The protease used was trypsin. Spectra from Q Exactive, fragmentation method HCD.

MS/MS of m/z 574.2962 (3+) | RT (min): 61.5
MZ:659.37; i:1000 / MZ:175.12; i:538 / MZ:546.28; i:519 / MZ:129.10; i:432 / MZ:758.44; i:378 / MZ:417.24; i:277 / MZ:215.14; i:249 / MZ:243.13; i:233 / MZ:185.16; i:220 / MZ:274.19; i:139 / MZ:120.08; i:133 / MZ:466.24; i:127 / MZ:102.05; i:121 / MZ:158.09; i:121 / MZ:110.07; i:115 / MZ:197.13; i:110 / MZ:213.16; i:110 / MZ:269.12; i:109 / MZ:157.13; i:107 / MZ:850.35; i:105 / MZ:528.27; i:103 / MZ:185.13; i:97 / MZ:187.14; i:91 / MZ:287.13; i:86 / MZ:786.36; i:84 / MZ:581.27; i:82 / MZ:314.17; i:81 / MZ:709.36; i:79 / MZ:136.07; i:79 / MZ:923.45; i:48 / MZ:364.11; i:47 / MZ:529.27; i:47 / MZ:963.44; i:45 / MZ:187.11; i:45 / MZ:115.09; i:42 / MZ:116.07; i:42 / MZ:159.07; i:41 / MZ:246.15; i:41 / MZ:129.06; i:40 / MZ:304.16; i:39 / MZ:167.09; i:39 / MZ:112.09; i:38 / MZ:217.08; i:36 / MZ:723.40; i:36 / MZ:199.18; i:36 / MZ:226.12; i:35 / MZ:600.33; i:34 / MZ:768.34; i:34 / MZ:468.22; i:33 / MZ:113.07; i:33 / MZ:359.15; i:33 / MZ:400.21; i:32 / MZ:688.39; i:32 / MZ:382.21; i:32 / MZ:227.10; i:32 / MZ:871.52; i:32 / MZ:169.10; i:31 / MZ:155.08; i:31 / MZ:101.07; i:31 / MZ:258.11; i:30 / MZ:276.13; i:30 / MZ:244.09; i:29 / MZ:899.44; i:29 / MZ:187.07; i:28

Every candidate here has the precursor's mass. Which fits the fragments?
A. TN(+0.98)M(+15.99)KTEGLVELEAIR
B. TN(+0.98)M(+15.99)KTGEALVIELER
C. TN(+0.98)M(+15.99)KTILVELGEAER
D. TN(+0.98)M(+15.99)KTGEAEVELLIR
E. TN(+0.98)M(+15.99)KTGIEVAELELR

TN(+0.98)M(+15.99)KTGEALVIELER, option B.

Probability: 98%
Annotation:
175.12,y1
304.16,y2
417.24,y3
546.28,y4
659.37,y5
758.44,y6
871.52,y7
217.08,b2
364.11,b3
850.35,b8
963.44,b9
709.36,b13(2+)
158.09,y1-NH3
287.13,y2-NH3
400.21,y3-NH3
528.27,y4-H2O
786.36,b8-CH4SO
899.44,b9-CH4SO
157.13,AL-CO internal
159.07,TG internal
185.13,AL internal
185.16,LV-CO internal
187.07,GE internal
213.16,LV internal
215.14,IE-CO internal
243.13,IE internal
258.11,GEA internal
276.13,M(+15.99)K internal
314.17,EAL internal
359.15,TGEA internal
102.05,imm. E
112.09,imm. R-NH3